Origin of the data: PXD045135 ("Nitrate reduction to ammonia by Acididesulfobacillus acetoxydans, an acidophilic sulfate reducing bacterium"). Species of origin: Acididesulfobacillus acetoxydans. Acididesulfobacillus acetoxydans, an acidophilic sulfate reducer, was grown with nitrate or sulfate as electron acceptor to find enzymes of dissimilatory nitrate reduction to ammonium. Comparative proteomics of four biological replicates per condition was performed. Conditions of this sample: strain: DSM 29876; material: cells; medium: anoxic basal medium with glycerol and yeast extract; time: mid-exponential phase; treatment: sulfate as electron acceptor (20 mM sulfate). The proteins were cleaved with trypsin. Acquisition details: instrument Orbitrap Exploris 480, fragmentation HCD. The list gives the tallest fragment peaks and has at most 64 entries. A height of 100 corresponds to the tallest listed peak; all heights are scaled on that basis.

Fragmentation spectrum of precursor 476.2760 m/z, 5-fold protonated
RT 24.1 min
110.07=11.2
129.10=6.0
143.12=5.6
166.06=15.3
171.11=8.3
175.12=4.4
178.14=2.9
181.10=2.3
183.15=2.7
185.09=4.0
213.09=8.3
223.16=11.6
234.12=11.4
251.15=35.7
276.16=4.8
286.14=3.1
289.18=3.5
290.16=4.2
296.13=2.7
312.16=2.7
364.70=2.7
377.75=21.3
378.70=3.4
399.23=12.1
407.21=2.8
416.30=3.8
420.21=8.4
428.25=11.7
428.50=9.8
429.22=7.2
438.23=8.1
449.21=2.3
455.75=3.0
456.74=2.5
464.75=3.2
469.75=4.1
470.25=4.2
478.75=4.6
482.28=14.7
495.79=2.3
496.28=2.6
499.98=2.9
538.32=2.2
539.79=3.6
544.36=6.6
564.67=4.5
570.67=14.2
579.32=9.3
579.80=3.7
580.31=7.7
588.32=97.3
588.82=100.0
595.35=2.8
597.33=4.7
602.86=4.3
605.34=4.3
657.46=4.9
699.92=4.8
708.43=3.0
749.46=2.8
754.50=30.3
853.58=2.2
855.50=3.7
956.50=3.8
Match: LGLDPTAPDVHLGHTVPLQKLR (prob. 0.99)
Modified residues: none
Elemental formula: C107H177N31O30
Theoretical neutral mass: 2376.3278 Da
Error: +6.7 ppm
Bond coverage: 13 of 21
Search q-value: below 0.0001
Protein match: Tyrosine--tRNA ligase (tyrS, A0A8S0XV30)
Species: Acididesulfobacillus acetoxydans
Measured neutral mass: 2376.344 Da
Residues the ladder does not order: L1-G2, L3-D4, H11-T15, P17-L18, K20-L21
Fragment ions:
110.07=11.2 = immonium H
129.10=6.0 = unknown
143.12=5.6 = a2
166.06=15.3 = unknown
171.11=8.3 = b2
175.12=4.4 = y1
178.14=2.9 = unknown
181.10=2.3 = unknown
183.15=2.7 = unknown
185.09=4.0 = unknown
213.09=8.3 = unknown
223.16=11.6 = unknown
234.12=11.4 = unknown
251.15=35.7 = unknown
276.16=4.8 = unknown
286.14=3.1 = internal-GLD
289.18=3.5 = unknown
290.16=4.2 = unknown
296.13=2.7 = unknown
312.16=2.7 = internal-PDV
364.70=2.7 = unknown
377.75=21.3 = y6²⁺
378.70=3.4 = unknown
399.23=12.1 = b4
407.21=2.8 = unknown
416.30=3.8 = y3
420.21=8.4 = unknown
428.25=11.7 = unknown
428.50=9.8 = unknown
429.22=7.2 = unknown
438.23=8.1 = unknown
449.21=2.3 = internal-PDVH
455.75=3.0 = unknown
456.74=2.5 = unknown
464.75=3.2 = unknown
469.75=4.1 = unknown
470.25=4.2 = unknown
478.75=4.6 = unknown
482.28=14.7 = unknown
495.79=2.3 = unknown
496.28=2.6 = b5
499.98=2.9 = y13³⁺
538.32=2.2 = y14³⁺
539.79=3.6 = unknown
544.36=6.6 = y4
564.67=4.5 = unknown
570.67=14.2 = y15³⁺
579.32=9.3 = b6-H2O
579.80=3.7 = unknown
580.31=7.7 = unknown
588.32=97.3 = unknown
588.82=100.0 = unknown
595.35=2.8 = unknown
597.33=4.7 = b6
602.86=4.3 = unknown
605.34=4.3 = unknown
657.46=4.9 = unknown
699.92=4.8 = y12²⁺
708.43=3.0 = unknown
749.46=2.8 = y13²⁺
754.50=30.3 = y6
853.58=2.2 = y7
855.50=3.7 = y15²⁺
956.50=3.8 = unknown